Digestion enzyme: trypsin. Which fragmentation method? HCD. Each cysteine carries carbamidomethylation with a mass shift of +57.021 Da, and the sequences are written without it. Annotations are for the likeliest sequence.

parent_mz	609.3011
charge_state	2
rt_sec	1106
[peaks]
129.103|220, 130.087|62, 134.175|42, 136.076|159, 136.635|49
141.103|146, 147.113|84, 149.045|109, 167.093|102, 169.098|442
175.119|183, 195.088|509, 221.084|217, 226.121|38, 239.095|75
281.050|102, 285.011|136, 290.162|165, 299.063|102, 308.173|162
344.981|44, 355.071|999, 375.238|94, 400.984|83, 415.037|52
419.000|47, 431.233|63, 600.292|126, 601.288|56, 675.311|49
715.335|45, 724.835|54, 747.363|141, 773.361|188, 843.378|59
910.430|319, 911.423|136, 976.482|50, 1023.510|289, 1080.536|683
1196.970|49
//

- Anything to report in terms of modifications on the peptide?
  No, there is none to report.

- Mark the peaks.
  - 136.076: imm. Y
- 167.093: a2+
- 175.119: y1+
- 195.088: b2+
- 290.162: b3-H2O+
- 308.173: b3+
- 375.238: y3+
- 600.292: parent-H2O++
- 747.363: y6+
- 910.430: y7+
- 1023.510: y8+
- 1080.536: y9+

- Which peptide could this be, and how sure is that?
  HGLYNEEISR (0.99)

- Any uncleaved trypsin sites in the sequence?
  Zero.

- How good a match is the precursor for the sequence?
  Taking 609.2991 as the calculated m/z, the error equals +3.3 ppm.